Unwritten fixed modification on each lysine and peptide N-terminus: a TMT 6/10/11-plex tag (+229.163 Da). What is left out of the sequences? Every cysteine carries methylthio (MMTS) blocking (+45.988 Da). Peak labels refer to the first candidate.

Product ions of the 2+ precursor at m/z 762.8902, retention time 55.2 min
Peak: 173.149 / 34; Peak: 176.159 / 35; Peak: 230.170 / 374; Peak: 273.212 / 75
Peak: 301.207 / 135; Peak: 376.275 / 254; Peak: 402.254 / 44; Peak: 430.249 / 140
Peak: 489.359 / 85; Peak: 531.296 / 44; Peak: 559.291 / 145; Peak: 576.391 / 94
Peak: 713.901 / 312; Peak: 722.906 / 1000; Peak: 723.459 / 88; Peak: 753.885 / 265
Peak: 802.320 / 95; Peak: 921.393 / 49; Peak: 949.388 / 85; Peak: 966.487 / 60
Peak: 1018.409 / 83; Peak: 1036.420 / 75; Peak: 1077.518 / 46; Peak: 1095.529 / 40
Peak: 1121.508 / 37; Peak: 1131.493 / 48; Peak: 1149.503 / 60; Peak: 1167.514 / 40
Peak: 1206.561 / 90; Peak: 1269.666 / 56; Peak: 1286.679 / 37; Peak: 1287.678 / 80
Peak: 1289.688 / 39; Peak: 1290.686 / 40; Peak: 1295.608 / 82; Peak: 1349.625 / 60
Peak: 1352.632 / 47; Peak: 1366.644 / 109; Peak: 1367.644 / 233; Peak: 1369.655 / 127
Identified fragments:
* 230.170 = tag ion
* 273.212 = a1
* 301.207 = b1
* 376.275 = y1
* 402.254 = a2
* 430.249 = b2
* 489.359 = y2
* 531.296 = a3
* 559.291 = b3
* 576.391 = y3
* 713.901 = precursor-H3PO4++
* 723.459 = y4
* 753.885 = precursor-H2O++
* 802.320 = b4
* 921.393 = a5
* 949.388 = b5
* 966.487 = y5
* 1018.409 = b6-H2O
* 1036.420 = b6
* 1077.518 = y6-H2O
* 1095.529 = y6
* 1121.508 = a7
* 1131.493 = b7-H2O
* 1149.503 = b7
* 1206.561 = y7-H2O
Top candidate: AEEY[Phospho]FSLK
Confidence in the match: 99%
Other contenders: none
Calculated monoisotopic mass: 1523.7679 Da
Precursor error: -1.3 ppm
Explained intensity: 58%
Cleavages seen: 7 of 7
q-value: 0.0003
From protein: Acetylcholine receptor subunit delta (Chrnd, P02716)
Protein's organism: Mus musculus
Neutral mass: 1523.766 Da
Order not shown by the fragments: none

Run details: The sample under study is from Mus musculus. Sample details: strain: C57BL/6J; material: quadriceps muscle; extract: TiO2 phosphopeptide enrichment (acetyl-lysine flow-through); sex: female; mixed groups: young, aged, aged + Corylin, pooled reference. Enzyme: trypsin. MS/MS acquired on Orbitrap Fusion Lumos.